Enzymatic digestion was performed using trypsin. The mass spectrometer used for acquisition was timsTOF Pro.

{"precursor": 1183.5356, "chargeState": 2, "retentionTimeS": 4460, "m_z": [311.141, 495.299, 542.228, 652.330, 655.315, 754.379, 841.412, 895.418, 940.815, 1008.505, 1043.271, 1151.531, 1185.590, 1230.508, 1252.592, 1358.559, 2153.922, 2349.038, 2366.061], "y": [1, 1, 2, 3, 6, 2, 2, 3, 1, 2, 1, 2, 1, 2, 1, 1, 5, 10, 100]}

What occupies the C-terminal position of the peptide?
Lysine, symbol K.

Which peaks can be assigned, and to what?
y4 = 542.228, y5 +L = 655.315, y6 +V = 754.379, y7 +S = 841.412, y10 +DC[Carbamidomethyl]N = 1230.508, y11 +Q = 1358.559, y17 = 2153.922, b5 = 652.330, b7 +NE = 895.418, b8 +L = 1008.505, precursor-CH4SO^2 = 1151.531, precursor = 2366.061

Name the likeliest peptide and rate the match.
VLYFENELQDC[Carbamidomethyl]NSVLM[Oxidation]M[Oxidation]TK
Probability: 99%
Other contenders: none

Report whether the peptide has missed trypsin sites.
None present.